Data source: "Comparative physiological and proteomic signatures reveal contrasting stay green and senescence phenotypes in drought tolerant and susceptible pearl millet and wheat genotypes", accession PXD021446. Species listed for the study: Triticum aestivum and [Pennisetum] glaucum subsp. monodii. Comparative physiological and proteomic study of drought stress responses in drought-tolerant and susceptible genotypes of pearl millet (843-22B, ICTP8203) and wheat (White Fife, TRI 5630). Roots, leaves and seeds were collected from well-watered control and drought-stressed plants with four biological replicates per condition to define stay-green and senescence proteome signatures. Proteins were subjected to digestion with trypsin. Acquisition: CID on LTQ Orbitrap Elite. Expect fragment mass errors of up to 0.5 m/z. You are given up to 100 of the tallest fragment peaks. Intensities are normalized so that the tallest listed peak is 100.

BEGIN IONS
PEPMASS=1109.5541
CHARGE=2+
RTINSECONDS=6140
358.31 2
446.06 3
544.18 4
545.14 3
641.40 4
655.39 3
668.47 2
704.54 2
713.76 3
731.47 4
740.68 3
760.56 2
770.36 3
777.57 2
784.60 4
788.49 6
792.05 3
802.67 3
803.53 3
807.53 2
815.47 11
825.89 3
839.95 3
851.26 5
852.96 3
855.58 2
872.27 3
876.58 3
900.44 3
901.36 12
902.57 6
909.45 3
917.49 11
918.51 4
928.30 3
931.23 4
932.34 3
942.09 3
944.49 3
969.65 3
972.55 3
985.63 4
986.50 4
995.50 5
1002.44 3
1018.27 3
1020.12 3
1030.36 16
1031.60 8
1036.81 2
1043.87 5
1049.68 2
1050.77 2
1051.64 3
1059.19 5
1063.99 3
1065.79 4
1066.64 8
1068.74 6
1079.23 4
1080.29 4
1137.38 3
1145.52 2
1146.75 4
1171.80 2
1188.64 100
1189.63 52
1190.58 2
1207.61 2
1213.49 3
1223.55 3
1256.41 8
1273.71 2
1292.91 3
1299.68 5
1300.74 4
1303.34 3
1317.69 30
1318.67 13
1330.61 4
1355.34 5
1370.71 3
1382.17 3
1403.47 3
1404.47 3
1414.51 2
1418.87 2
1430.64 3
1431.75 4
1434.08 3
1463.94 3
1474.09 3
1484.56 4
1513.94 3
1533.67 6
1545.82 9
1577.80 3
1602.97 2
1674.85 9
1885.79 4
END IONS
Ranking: {"VEAMIEDLEPFEGQALLDAK": "confident, 99%"}
Formula: C98H156N22O34S; Mass error: +2.8 ppm
What each peak is: 815.47 is y8, 944.49 is y9, 1188.64 is y11, 1317.69 is y12, 1545.82 is y14, 1674.85 is y15, 995.50 is y18++, 788.49 is b7, 901.36 is b8, 1030.36 is b9, 1299.68 is y12-H2O, 655.39 is b6-H2O, 770.36 is b7-H2O, 1002.44 is a9, 1189.63 is y11 isotope, 1318.67 is y12 isotope